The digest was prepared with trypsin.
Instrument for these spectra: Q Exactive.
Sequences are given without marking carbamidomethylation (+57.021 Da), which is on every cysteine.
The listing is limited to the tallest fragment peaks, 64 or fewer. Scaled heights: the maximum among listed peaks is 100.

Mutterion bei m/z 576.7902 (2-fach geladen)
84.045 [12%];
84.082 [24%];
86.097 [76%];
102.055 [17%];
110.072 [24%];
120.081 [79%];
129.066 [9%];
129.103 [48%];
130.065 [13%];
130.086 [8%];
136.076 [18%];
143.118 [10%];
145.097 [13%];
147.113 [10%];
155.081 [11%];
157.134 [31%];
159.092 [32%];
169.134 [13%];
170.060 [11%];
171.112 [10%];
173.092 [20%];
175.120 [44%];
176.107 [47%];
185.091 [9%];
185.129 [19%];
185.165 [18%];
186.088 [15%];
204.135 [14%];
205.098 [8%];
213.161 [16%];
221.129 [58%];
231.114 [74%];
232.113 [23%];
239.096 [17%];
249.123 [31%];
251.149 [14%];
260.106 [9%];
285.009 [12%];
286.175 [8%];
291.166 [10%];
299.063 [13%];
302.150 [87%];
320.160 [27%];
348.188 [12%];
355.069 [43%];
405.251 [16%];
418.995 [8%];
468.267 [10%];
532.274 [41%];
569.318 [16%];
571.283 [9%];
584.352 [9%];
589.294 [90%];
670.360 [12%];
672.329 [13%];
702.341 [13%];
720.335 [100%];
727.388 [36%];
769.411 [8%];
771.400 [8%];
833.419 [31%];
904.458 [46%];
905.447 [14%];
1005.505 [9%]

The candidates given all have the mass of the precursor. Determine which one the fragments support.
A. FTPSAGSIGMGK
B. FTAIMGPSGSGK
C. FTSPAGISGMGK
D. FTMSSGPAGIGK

B, which is FTAIMGPSGSGK. b and y ions with a match: 5 for A, 12 for B, 5 for C and 5 for D.

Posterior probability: 99%
Peak identities: 84.082 -> immonium K-NH3, 86.097 -> immonium L/I, 120.081 -> immonium F, 129.103 -> y1-H2O+, 130.086 -> y1-NH3+, 145.097 -> internal-TA-CO, 147.113 -> y1+, 155.081 -> internal-GP, 157.134 -> internal-AI-CO, 173.092 -> internal-TA, 185.091 -> internal-PS, 185.129 -> internal-AI, 204.135 -> y2+, 221.129 -> a2+, 231.114 -> b2-H2O+, 249.123 -> b2+, 286.175 -> internal-TAI, 291.166 -> y3+, 302.150 -> b3-H2O+, 320.160 -> b3+, 348.188 -> y4+, 532.274 -> y6+, 571.283 -> y7-H2O+, 589.294 -> y7+, 720.335 -> y8+, 833.419 -> y9+, 904.458 -> y10+, 1005.505 -> y11+